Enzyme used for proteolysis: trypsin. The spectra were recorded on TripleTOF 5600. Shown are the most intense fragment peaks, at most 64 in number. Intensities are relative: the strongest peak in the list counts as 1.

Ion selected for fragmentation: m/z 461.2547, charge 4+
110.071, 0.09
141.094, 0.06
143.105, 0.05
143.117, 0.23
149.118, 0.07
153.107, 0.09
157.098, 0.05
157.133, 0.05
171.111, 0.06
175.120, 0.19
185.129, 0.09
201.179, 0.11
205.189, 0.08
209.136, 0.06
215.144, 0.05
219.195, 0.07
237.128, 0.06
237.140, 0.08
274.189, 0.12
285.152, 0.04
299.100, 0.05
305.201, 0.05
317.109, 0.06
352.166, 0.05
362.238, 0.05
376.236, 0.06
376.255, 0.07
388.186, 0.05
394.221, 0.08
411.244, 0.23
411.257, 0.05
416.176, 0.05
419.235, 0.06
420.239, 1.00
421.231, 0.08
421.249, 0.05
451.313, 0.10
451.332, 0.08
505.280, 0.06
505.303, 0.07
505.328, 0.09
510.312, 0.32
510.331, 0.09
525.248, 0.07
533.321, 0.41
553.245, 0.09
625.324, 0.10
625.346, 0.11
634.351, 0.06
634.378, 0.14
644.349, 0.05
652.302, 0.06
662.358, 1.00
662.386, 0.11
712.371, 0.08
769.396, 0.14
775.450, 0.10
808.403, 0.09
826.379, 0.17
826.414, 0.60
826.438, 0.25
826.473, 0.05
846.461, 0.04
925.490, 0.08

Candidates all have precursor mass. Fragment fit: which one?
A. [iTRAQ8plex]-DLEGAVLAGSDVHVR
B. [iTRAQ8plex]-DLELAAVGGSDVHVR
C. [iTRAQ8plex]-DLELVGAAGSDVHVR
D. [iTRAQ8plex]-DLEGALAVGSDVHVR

B

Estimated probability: 0.99
Fragment matches:
| m/z | ion |
|---|---|
| 110.07 | imm H |
| 143.12 | internal AV-CO |
| 157.10 | internal VG |
| 157.13 | internal LA-CO |
| 171.11 | internal AV |
| 175.12 | y1 |
| 185.13 | internal LA |
| 274.19 | y2 |
| 317.11 | internal GGSD |
| 394.22 | y12+++ |
| 411.24 | y3 |
| 420.24 | b1 |
| 505.33 | a2 |
| 510.31 | y4 |
| 533.32 | b2 |
| 625.35 | y5 |
| 634.38 | a3 |
| 644.35 | b3-H2O |
| 662.36 | b3 |
| 712.37 | y6 |
| 769.40 | y7 |
| 775.45 | b4 |
| 808.40 | y8-H2O |
| 826.41 | y8 |
| 925.49 | y9 |